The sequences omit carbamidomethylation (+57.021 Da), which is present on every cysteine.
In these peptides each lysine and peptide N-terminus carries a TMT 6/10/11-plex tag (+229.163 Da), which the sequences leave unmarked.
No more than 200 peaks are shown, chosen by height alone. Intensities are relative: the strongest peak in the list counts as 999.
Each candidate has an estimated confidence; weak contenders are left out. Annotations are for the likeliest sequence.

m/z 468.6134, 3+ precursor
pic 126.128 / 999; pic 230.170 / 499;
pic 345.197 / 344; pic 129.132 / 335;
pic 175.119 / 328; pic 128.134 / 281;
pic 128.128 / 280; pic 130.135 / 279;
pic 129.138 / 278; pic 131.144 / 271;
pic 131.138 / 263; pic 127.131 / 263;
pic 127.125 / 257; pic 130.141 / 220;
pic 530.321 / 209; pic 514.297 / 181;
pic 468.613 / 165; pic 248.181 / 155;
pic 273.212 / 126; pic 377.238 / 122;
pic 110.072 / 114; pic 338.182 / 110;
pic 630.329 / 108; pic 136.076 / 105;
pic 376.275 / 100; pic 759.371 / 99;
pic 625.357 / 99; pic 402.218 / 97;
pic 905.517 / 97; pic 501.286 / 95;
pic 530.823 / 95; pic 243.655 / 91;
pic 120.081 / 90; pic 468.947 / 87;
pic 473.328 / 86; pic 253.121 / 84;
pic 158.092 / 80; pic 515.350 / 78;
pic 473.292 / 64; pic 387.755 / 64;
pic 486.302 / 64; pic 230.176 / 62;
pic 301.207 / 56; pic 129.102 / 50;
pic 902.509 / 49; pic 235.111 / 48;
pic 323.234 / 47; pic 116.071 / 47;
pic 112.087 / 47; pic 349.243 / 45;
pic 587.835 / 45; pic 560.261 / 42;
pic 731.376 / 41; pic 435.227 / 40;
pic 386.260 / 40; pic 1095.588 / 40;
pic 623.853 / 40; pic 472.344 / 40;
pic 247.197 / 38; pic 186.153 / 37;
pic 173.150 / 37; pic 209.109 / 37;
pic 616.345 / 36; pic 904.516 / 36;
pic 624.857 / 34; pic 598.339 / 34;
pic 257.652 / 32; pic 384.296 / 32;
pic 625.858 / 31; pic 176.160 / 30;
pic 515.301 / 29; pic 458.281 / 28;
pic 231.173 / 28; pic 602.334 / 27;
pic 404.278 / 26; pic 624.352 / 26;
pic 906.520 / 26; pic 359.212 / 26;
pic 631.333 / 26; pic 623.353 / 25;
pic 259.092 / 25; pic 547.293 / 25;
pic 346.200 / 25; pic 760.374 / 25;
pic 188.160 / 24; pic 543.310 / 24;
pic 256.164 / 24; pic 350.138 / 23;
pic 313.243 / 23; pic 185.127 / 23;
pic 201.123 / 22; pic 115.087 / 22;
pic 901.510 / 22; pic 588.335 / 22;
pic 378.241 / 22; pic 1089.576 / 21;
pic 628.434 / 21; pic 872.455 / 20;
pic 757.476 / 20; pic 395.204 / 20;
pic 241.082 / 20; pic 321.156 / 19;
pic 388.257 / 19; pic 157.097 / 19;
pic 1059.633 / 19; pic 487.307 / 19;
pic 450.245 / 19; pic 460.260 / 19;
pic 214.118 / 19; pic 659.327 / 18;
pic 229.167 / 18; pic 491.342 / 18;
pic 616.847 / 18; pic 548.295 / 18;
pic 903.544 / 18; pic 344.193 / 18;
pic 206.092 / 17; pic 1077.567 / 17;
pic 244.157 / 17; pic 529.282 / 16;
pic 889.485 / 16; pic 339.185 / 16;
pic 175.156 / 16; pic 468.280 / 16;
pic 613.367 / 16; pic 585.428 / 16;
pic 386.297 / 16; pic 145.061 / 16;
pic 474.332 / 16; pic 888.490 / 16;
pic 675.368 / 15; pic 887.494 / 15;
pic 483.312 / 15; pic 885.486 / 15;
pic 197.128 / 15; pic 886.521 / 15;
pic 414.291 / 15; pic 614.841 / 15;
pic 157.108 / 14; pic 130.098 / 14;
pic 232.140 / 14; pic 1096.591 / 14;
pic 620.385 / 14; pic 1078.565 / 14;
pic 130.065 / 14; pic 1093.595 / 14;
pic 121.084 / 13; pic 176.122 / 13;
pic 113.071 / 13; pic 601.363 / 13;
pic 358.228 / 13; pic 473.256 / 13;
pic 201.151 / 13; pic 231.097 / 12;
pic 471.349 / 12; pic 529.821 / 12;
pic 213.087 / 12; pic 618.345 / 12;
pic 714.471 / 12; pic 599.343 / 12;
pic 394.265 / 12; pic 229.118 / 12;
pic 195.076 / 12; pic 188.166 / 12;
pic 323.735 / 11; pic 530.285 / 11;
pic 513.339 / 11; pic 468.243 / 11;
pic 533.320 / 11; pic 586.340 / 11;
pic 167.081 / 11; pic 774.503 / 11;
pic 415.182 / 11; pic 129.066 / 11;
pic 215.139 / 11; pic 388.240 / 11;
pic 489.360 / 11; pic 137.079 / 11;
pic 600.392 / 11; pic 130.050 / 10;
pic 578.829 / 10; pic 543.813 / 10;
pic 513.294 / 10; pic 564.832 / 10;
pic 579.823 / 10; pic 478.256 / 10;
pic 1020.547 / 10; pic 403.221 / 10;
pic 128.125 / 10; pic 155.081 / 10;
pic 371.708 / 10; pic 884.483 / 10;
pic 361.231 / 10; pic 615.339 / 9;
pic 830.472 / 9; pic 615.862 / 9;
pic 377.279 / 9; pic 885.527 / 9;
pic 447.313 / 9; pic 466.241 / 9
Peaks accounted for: {"175.119": "y1", "774.503": "y4", "387.755": "y4++", "903.544": "y5", "1059.633": "y7", "530.321": "y7++", "345.197": "b1", "402.218": "b2", "501.286": "b3", "630.329": "b4", "872.455": "b6", "157.108": "y1-H2O", "158.092": "y1-NH3", "515.350": "y2-NH3", "757.476": "y4-NH3", "885.527": "y5-H2O", "886.521": "y5-NH3", "473.292": "a3", "602.334": "a4", "468.613": "precursor+++", "600.392": "internal-IEK", "112.087": "imm(R-NH3)", "230.170": "whole tag", "126.128": "reporter ion", "127.125": "reporter ion", "127.131": "reporter ion", "128.125": "reporter ion", "128.128": "reporter ion", "128.134": "reporter ion", "129.132": "reporter ion", "129.138": "reporter ion", "130.135": "reporter ion", "130.141": "reporter ion", "131.138": "reporter ion", "131.144": "reporter ion", "176.122": "y1 isotope", "231.173": "whole tag isotope", "346.200": "b1 isotope", "388.257": "y4++ isotope", "403.221": "b2 isotope", "468.947": "precursor+++ isotope", "530.823": "y7++ isotope", "631.333": "b4 isotope"}
Potential peptides:
- DGVEIEKR (fair, 75%)
- DGVEEIKR (speculative, 25%)
The peaks leave doubt about the order of one residue pair.
Neutral mass: 1402.818 Da

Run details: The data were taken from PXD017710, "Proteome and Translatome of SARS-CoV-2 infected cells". Organism(s): Homo sapiens. Human cells were infected with SARS-CoV-2 and their proteome and translatome were profiled at 2, 6, 10 and 24 hours after infection. Samples were multiplexed with TMT labelling, with a bridge channel of control sample, and the pooled multiplex was fractionated by high-pH reversed-phase chromatography. Conditions of this sample: run type: fraction series; material: cells; fraction: 2. Peptides were generated by digestion with trypsin. MS/MS on Q Exactive HF, fragmentation by HCD.